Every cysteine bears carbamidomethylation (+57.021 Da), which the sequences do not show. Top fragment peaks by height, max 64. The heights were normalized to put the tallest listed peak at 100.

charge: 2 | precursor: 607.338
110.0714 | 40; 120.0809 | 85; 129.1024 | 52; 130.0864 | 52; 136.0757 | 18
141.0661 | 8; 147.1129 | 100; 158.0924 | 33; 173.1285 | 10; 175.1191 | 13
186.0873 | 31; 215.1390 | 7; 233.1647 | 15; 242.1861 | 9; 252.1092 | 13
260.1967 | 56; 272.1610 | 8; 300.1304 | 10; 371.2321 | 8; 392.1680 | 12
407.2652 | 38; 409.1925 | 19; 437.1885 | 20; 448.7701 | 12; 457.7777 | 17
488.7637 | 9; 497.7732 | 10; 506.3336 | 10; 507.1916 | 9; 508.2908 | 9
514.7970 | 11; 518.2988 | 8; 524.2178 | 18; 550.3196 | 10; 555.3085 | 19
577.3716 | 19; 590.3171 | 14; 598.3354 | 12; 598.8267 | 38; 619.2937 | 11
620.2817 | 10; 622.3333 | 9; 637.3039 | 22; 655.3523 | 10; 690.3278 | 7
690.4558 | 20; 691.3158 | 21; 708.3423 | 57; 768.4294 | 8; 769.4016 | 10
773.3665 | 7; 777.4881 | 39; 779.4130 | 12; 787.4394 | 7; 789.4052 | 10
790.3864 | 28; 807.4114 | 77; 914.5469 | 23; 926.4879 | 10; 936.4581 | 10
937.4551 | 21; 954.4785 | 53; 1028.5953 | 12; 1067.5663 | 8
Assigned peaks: y1 +K = 147.11, y2 +I = 260.20, y3 +F = 407.27, y4 +V = 506.33, y5 +A = 577.37, y6 +L = 690.46, y7 +S = 777.49, y8 +H = 914.55, y8^2 = 457.78, y9 +N = 1028.60, y9^2 = 514.80, y10^2 +A = 550.32, b2 +NA = 186.09, b3 +N = 300.13, b4 +H = 437.19, b5 +S = 524.22, b6 +L = 637.30, b7 +A = 708.34, b8 +V = 807.41, b9 +F = 954.48, b10 +I = 1067.57, y1-H2O = 129.10, y1-NH3 = 130.09, y2-H2O = 242.19, y8-H2O^2 = 448.77, b5-NH3 = 507.19, b6-H2O = 619.29, b6-NH3 = 620.28, b7-H2O = 690.33, b7-NH3 = 691.32, b8-H2O = 789.41, b8-NH3 = 790.39, b9-NH3 = 937.46, a2 = 158.09, a4 = 409.19, a8 = 779.41, a9 = 926.49, p-H2O^2 = 598.34, p-NH3^2 = 598.83, NH internal = 252.11, SLA internal = 272.16, SLAV internal = 371.23, imm H = 110.07, imm F = 120.08
Candidate peptides:
1. NANHSLAVFIK (high, 99%)
Modified residues: none | Molecular formula: C55H88N16O15 | Order not shown by the fragments: none

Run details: Peptide fragmentation: HCD. Origin: chemical peptide synthesis.